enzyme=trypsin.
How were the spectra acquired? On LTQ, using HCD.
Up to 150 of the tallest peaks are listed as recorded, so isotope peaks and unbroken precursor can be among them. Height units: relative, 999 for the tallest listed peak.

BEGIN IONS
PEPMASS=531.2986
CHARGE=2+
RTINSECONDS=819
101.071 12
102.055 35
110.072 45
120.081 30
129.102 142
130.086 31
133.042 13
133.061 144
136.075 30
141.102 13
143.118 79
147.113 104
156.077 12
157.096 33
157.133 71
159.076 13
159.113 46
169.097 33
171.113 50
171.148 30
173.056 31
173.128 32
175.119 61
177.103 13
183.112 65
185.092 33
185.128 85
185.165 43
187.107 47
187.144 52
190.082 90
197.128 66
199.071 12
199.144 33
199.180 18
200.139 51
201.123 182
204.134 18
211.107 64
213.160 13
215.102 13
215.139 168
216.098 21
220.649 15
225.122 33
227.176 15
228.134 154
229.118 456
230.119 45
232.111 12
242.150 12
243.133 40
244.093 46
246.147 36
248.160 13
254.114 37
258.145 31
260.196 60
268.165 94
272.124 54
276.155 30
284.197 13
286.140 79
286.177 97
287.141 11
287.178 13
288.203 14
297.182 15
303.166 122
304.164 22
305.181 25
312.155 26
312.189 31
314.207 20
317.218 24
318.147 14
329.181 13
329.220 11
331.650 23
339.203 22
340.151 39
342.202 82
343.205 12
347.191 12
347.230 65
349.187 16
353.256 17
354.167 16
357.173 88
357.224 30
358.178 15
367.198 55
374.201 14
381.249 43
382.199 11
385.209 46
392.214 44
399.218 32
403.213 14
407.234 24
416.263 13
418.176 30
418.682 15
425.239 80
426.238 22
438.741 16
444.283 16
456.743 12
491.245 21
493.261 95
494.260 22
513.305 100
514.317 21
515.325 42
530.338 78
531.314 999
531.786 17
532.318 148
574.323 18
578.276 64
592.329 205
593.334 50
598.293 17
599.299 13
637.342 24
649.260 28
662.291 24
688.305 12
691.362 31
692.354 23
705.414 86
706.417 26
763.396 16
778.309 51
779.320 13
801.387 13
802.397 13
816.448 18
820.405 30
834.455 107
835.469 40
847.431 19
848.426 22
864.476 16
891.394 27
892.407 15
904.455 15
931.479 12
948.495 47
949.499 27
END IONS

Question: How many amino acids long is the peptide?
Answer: 10 amino acid residues.

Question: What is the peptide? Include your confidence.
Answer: LNEIVTSGTK, near certain

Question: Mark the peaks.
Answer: 102.06 [imm. E], 129.10 [y1-H2O], 130.09 [y1-NH3], 147.11 [y1], 200.14 [a2], 211.11 [b2-NH3], 228.13 [b2], 248.16 [y2], 305.18 [y3], 314.21 [internal IVT], 329.18 [a3], 340.15 [b3-NH3], 342.20 [internal EIV], 343.21 [internal EIV isotope], 357.17 [b3], 358.18 [b3 isotope], 374.20 [y4-H2O], 392.21 [y4], 493.26 [y5], 494.26 [y5 isotope], 574.32 [y6-H2O], 592.33 [y6], 593.33 [y6 isotope], 705.41 [y7], 706.42 [y7 isotope], 816.45 [y8-H2O], 834.46 [y8], 931.48 [y9-NH3], 948.50 [y9], 949.50 [y9 isotope]

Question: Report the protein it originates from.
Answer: Inositol hexakisphosphate and diphosphoinositol-pentakisphosphate kinase VIP1 (VIP1, F4J8C6), residues 601 to 610 (not unique: other genes encoding it, 3).

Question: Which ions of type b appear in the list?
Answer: b2 and b3.

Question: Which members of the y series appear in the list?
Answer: y1, y2, y3, y4, y5, y6, y7, y8 and y9.